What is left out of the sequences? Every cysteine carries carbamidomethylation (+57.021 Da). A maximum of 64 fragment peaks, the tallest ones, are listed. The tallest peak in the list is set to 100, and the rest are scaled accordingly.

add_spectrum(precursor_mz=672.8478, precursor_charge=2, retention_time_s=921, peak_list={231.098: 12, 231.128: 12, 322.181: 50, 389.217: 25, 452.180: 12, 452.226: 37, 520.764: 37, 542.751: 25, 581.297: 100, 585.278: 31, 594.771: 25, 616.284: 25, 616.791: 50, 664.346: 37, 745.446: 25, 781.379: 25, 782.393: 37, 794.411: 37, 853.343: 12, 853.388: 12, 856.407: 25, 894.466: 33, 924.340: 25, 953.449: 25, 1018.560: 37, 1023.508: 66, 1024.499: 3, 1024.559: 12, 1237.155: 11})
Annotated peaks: b3 at 322.18; y3 at 452.23; parent-NH3^2 at 664.35; y6 at 781.38; y7 at 894.47; y8 at 1023.51
Suggested sequence: ALHEIDTLNYR, highly likely, 90%
Elemental formula: C59H93N17O19
Theoretical neutral mass: 1343.6834 Da
Share of listed intensity explained: 29%
Bonds covered: 4 of 10
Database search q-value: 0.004
Stretches of unproven order: A1-H3, D6-L8, N9-R11

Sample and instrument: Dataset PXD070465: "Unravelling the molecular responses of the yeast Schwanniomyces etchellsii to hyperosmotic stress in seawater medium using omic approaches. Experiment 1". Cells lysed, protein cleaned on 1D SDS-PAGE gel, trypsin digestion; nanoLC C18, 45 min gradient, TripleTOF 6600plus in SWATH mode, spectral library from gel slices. Conditions of this sample: organism: Schwanniomyces etchellsii; strain: CECT 11406; material: yeast cells. Cleaved with trypsin. Note that the instrument was TripleTOF 6600+.